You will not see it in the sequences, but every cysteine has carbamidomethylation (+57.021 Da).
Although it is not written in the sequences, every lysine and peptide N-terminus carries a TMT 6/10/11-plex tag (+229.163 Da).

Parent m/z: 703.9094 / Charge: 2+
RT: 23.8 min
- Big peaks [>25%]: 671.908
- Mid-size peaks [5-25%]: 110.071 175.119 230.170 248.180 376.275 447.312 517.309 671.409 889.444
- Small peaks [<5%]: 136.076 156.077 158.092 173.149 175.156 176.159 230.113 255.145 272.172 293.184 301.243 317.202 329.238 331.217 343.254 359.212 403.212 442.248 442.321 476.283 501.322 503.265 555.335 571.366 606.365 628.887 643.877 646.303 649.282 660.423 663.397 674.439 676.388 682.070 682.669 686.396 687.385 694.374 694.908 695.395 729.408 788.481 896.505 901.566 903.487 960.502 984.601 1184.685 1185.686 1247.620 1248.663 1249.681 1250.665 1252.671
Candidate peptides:
#1 EM(ox)INNIAK: good
Formula: C55[13C]8H109N13[15N]2O18S | Mass error: +2.7 ppm | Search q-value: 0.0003 | Protein: ATP synthase subunit beta (atpD, A0A6P1ZNR4) | Position in protein: 168-175 | Observed mass: 1405.804 Da
Fragment ions: 376.275 -> y1 | 447.312 -> y2 | 674.439 -> y4 | 788.481 -> y5 | 901.566 -> y6 | 359.212 -> b1 | 960.502 -> b6 | 984.601 -> y7-CH4SO | 442.248 -> b2-CH4SO | 555.335 -> b3-CH4SO | 896.505 -> b6-CH4SO | 331.217 -> a1 | 671.908 -> parent-CH4SO++ | 694.908 -> parent-H2O++ | 695.395 -> parent-NH3++ | 230.170 -> tag ion

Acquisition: The sample under study is from Oceanidesulfovibrio marinus. Conditions of this sample: run type: fraction series; strain: CS1; material: cells. Enzymatic digestion was performed using trypsin. Spectra from Q Exactive Plus, fragmentation method HCD.